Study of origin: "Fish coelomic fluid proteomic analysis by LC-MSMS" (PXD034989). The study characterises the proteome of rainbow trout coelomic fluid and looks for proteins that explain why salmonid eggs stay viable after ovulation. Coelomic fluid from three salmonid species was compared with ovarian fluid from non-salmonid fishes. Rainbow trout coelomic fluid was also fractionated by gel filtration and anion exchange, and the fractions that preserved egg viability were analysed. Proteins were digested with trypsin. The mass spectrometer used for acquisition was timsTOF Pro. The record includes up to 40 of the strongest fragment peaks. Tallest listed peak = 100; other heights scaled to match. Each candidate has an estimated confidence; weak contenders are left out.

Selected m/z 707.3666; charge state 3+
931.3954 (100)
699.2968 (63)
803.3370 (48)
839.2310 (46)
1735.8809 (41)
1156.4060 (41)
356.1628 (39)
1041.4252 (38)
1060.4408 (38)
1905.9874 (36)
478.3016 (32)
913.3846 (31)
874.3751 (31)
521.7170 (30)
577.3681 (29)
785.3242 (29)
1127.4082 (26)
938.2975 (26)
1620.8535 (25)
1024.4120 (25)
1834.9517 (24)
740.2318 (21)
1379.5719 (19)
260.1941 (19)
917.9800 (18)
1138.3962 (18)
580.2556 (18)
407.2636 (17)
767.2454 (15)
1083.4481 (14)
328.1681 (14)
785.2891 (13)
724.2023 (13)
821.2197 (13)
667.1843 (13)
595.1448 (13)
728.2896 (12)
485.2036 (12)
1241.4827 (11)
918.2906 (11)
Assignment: DVAVDGVELHLVEDALNSPK
How sure: 0.60
Runners-up: something else [0.40]
Annotation: [(1620.8535, "y15"), (1735.8809, "y16"), (1834.9517, "y17"), (917.9800, "y17^2+"), (1905.9874, "y18")]